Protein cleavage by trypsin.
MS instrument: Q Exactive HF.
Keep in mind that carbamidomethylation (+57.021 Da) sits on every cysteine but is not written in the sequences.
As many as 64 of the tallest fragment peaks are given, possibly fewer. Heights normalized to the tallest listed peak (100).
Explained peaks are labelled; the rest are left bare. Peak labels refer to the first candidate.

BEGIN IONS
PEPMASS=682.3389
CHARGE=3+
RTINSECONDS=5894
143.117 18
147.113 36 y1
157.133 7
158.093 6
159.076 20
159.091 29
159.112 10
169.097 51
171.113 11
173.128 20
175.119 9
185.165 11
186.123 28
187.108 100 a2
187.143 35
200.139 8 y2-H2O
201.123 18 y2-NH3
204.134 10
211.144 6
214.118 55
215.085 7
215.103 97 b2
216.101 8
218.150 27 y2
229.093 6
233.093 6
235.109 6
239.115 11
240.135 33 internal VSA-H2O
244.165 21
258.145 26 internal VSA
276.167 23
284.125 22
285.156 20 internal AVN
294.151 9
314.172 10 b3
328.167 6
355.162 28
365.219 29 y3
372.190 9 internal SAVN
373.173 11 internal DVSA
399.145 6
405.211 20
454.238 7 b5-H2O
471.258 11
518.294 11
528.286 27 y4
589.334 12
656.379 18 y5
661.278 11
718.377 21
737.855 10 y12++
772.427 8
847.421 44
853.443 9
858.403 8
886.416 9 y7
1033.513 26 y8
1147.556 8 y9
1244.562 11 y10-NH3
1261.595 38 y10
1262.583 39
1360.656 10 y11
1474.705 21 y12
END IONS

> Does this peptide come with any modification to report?
No modification to report.

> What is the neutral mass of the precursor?
First m/z − 1.00728, then × 3: 2043.995 Da.

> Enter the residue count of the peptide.
18 residues.

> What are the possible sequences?
VDVSAVNVNNFDDKYFAK, 99%

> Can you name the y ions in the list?
y1, y2, y3, y4, y5, y7, y8, y9, y10, y11 and y12.

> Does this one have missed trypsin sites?
Yes, 1: after K14.